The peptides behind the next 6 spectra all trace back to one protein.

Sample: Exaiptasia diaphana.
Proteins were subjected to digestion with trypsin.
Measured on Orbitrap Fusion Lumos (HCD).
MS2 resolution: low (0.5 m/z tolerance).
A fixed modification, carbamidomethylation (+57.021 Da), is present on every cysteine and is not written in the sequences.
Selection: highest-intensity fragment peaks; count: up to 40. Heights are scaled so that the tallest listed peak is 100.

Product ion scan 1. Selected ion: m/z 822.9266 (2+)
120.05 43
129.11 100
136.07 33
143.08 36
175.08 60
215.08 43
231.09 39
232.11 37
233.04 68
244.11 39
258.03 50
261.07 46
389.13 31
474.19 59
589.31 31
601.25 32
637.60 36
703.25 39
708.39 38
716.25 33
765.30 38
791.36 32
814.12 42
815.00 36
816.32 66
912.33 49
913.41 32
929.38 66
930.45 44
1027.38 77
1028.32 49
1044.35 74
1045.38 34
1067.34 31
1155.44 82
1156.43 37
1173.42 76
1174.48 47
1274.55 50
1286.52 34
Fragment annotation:
  175.08 y1
  474.19 y4
  589.31 y5
  703.25 y6
  816.32 y7
  929.38 y8
  1044.35 y9
  1173.42 y10
  1286.52 y11
  708.39 y12++
  601.25 b5
  716.25 b6
  814.12 prec-H2O++
  930.45 y8 isotope
  1045.38 y9 isotope
  1174.48 y10 isotope
Putative IDs:
1) KTELEDLLNDLEGR (secure)

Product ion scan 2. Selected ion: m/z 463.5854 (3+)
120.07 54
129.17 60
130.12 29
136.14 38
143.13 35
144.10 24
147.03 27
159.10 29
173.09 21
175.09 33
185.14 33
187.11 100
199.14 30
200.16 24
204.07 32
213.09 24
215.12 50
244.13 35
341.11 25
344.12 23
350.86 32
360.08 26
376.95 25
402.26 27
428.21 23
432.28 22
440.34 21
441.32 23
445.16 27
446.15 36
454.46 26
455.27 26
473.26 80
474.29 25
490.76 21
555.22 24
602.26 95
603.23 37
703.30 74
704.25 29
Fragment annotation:
  175.09 y1
  402.26 y3
  473.26 y4
  602.26 y5
  703.30 y6
  215.12 b2
  344.12 b3
  445.16 b4
  555.22 b5-H2O
  187.11 a2
  474.29 y4 isotope
  603.23 y5 isotope
  704.25 y6 isotope
Putative IDs:
1) TLETQLTEANIR (secure)

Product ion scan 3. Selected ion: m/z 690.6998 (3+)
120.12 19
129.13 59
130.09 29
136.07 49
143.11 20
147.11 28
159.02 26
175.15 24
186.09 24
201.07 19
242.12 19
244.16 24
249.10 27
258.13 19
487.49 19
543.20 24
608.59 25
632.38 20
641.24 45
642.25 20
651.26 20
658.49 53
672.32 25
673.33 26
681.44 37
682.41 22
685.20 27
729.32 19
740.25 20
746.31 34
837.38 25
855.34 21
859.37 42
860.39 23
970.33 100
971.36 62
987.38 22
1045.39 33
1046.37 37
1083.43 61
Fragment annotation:
  147.11 y1
  632.38 y5
  746.31 y6
  859.37 y7
  987.38 y8
  608.59 y10++
  136.07 b2++
  641.24 b5
  740.25 b6
  855.34 b7
  970.33 b8
  1083.43 b9
  258.13 y2-H2O
  729.32 y6-NH3
  242.12 a2
  129.13 a1 or y1-H2O
  837.38 b7-H2O or y14++
  642.25 b5 isotope
  860.39 y7 isotope
  971.36 b8 isotope
Putative IDs:
1) RLQNEVDDLQLNLDKEK (secure)

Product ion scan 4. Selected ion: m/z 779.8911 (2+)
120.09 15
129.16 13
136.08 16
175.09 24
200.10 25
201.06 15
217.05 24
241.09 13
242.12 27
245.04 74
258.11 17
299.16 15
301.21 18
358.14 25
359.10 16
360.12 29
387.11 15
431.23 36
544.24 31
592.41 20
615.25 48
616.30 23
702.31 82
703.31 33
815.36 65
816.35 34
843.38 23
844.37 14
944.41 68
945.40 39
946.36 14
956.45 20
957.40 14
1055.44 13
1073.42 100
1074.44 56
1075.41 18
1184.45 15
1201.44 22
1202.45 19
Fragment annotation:
  175.09 y1
  360.12 y3
  431.23 y4
  544.24 y5
  615.25 y6
  702.31 y7
  815.36 y8
  944.41 y9
  1073.42 y10
  1201.44 y11
  245.04 b2
  358.14 b3
  1055.44 y10-H2O
  1184.45 y11-NH3
  592.41 y11-H2O++
  217.05 a2
  616.30 y6 isotope
  703.31 y7 isotope
  816.35 y8 isotope
  945.40 y9 isotope
  1074.44 y10 isotope
  1202.45 y11 isotope
Putative IDs:
1) DELQEELSALAGQR (secure)

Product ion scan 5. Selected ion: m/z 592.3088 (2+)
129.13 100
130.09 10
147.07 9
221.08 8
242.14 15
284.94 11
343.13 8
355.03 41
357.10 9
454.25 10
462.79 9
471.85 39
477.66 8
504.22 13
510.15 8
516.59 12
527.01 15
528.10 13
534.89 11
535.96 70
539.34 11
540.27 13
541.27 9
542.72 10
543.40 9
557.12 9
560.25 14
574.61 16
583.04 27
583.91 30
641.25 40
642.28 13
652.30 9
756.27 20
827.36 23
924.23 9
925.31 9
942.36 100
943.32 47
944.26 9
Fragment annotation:
  504.22 y4
  641.25 y5
  756.27 y6
  827.36 y7
  942.36 y8
  471.85 y8++
  535.96 y9++
  242.14 b2
  357.10 b3
  925.31 y8-NH3
  652.30 a6
  642.28 y5 isotope
  943.32 y8 isotope
Putative IDs:
1) LKDADHEISR (secure)

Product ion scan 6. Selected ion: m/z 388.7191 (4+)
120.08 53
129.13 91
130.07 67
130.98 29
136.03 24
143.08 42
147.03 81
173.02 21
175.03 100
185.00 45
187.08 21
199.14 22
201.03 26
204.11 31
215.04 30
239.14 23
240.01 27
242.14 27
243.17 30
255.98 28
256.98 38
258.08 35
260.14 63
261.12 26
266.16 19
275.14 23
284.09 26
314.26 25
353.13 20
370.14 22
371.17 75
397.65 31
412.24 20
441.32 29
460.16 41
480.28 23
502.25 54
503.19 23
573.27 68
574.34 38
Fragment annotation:
  147.03 y1
  275.14 y2
  412.24 y3
  256.98 b2
  370.14 b3
  371.17 b6++
  239.14 b2-H2O
  240.01 b2-NH3
  353.13 b3-NH3
  480.28 b4-H2O
  129.13 y1-H2O or b2++
Putative IDs:
1) QQIQELEATVHKK (secure)

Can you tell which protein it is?
Uncharacterized protein (A0A913XA20).